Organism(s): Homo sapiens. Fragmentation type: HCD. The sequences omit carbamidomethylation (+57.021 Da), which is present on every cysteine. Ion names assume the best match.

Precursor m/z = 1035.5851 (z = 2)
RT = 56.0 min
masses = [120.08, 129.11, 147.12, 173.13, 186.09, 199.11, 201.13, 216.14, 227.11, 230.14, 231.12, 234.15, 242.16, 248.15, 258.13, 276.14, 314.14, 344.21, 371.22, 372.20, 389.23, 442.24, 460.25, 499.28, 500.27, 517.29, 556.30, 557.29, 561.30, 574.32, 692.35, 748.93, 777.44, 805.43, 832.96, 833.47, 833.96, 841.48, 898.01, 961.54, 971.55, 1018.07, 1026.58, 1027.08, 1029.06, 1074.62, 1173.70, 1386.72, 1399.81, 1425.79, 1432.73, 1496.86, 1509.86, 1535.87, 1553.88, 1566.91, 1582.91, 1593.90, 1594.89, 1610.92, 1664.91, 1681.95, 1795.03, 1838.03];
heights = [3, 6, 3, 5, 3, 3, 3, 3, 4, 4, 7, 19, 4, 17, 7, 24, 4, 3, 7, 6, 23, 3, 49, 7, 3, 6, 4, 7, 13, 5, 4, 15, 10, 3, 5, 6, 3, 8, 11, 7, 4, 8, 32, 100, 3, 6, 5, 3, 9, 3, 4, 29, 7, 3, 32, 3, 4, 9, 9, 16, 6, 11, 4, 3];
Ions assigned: {"y9": 1074.62, "y10": 1173.70, "y12": 1399.81, "y13": 1496.86, "y13^2": 748.93, "y14": 1553.88, "y14^2": 777.44, "y15": 1681.95, "y15^2": 841.48, "y16": 1795.03, "y16^2": 898.01, "y17^2": 971.55, "y14-18": 1535.87, "y15-17": 1664.91, "y15-17^2": 832.96, "parent-18^2": 1026.58, "parent-17^2": 1027.08, "y15-17^2 13C": 833.47}
Possible identities:
  QFIQGPPEVIRALKKSVC | 0.90
Precursor mass error: +4.9 ppm; Cleavages seen: 8 of 17; Organism: Homo sapiens; Neutral mass: 2069.156 Da; Order not shown by the fragments: P7-E8, I10-C18